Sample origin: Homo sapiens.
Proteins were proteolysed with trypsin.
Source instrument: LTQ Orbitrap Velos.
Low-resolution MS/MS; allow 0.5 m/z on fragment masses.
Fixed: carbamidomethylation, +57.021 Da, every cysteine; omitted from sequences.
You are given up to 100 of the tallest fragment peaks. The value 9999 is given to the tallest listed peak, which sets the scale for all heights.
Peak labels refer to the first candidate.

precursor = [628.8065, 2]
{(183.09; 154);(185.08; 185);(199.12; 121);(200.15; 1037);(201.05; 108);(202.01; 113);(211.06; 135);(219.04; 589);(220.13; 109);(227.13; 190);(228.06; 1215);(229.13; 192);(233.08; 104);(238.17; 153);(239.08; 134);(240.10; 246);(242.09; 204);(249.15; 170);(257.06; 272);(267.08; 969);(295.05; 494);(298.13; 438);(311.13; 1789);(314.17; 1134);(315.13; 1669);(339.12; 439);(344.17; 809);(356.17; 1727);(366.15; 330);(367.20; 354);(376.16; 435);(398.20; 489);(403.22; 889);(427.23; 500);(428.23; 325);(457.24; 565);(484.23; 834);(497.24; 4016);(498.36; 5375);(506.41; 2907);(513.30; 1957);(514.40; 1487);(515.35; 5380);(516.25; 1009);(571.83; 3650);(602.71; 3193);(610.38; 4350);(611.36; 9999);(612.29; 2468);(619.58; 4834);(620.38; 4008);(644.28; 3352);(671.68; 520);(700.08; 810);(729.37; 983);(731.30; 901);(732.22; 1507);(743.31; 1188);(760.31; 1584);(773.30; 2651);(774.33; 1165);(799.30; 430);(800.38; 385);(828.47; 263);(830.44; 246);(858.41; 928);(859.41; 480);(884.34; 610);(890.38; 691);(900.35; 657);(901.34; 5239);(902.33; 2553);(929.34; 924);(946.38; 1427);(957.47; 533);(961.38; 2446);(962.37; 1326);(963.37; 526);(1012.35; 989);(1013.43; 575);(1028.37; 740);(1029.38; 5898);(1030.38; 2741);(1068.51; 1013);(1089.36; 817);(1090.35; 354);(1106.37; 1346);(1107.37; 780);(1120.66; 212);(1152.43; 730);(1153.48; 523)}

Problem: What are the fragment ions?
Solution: 311.13 y2 +CK[Label:2H(4)], 497.24 y3 +W, 644.28 y4 +F, 773.30 y5 +E, 901.34 y6 +Q, 1029.38 y7 +Q, 515.35 y7++, 571.83 y8++ +L, 228.06 b2 +NL, 356.17 b3 +Q, 484.23 b4 +Q, 760.31 b6 +EF, 946.38 b7 +W, 1106.37 b8 +C, 884.34 y6-NH3, 211.06 b2-NH3, 339.12 b3-NH3, 743.31 b6-NH3, 929.34 b7-NH3, 1089.36 b8-NH3, 200.15 a2, 619.58 precursor-H2O++, 774.33 y5 isotope, 902.33 y6 isotope, 1030.38 y7 isotope, 1090.35 b8-NH3 isotope, 1107.37 b8 isotope

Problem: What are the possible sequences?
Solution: NLQQEFWCK[Label:2H(4)] [99%]

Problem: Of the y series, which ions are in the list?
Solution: y2, y3, y4, y5, y6, y7 and y8.